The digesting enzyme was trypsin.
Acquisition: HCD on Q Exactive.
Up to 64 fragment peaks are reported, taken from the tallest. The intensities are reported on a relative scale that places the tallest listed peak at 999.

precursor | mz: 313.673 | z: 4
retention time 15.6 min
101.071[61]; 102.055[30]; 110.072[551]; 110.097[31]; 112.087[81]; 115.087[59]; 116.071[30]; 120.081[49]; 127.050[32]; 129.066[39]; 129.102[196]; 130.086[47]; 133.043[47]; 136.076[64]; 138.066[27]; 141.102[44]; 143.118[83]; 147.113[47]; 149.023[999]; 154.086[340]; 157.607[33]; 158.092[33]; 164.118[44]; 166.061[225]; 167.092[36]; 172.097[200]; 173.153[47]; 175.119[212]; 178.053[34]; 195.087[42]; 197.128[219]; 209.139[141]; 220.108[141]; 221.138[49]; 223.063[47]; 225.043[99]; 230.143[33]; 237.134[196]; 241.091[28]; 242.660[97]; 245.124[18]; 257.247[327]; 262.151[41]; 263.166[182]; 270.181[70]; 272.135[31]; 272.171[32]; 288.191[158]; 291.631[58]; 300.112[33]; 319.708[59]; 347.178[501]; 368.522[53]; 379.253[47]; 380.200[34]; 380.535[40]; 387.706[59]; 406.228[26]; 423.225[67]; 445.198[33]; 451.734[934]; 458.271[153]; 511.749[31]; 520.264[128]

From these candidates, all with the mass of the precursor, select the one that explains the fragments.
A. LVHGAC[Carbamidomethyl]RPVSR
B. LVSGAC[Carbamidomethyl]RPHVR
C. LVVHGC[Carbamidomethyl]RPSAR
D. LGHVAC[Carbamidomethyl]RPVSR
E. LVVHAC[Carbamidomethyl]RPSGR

A.

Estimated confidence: very strong, 99%
Ion assignments: [(110.072, "imm H"), (112.087, "imm R-NH3"), (133.043, "imm C(cam)"), (158.092, "y1-NH3"), (175.119, "y1"), (245.124, "y2-NH3"), (262.151, "y2"), (347.178, "y9^3+"), (380.200, "y10^3+"), (380.535, "y10^3+ M+1"), (387.706, "y6^2+"), (423.225, "y7^2+"), (445.198, "internal GAC[Carbamidomethyl]R"), (451.734, "y8^2+"), (458.271, "y4"), (511.749, "y9-NH3^2+"), (520.264, "y9^2+")]